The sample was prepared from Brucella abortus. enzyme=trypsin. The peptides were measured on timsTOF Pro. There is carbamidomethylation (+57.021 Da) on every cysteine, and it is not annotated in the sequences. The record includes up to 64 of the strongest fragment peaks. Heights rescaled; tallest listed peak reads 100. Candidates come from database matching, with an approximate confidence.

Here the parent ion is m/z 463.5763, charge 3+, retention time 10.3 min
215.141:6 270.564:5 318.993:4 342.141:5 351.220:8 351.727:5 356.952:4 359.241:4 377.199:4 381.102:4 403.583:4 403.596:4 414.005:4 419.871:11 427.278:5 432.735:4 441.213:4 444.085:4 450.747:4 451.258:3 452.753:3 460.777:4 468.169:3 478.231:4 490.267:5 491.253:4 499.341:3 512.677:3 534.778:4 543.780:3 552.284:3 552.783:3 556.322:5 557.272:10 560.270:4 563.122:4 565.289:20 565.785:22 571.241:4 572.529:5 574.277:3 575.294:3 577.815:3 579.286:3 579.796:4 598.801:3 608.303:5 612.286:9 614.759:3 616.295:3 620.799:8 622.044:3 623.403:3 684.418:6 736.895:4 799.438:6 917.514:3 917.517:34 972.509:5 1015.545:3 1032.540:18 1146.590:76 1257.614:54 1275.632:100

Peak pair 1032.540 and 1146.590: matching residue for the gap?
The difference is 114.050, which corresponds to asparagine (N), residue mass 114.043.

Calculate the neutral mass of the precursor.
First m/z − 1.00728, then × 3: 1387.707 Da.

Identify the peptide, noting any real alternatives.
IENDTDKELRR - high

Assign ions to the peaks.
1275.632 y10 | 1146.590 y9 | 1257.614 y10-H2O | 917.517 y7 | 565.785 y9-NH3^2+ iso1 | 565.289 y9-NH3^2+ | 1032.540 y8 | 351.220 y5^2+ | 799.438 y6-NH3 | 684.418 y5-NH3 | 215.141 a2 | 427.278 y3-NH3 | 556.322 y4-NH3 | 450.747 y7-NH3^2+ | 598.801 b10-H2O^2+